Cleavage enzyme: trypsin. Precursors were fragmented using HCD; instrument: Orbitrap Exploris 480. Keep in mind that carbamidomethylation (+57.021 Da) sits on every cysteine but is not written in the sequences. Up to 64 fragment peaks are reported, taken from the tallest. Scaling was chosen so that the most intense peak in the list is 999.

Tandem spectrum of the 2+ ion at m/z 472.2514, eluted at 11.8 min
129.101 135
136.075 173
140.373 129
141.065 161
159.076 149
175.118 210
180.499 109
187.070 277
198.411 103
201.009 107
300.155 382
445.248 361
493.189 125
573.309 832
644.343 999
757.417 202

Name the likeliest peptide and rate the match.
ADLAQAQAR
Confidence in the match: 0.99

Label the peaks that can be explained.
175.118 = y1; 445.248 = y4; 573.309 = y5; 644.343 = y6; 187.070 = b2; 300.155 = b3; 159.076 = a2

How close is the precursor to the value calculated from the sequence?
The calculated m/z equals 472.2514; accordingly, the error equals 0.0 ppm.

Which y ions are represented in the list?
y1, y4, y5 and y6.

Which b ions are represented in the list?
b2 and b3.

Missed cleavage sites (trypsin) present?
Missed sites: 0.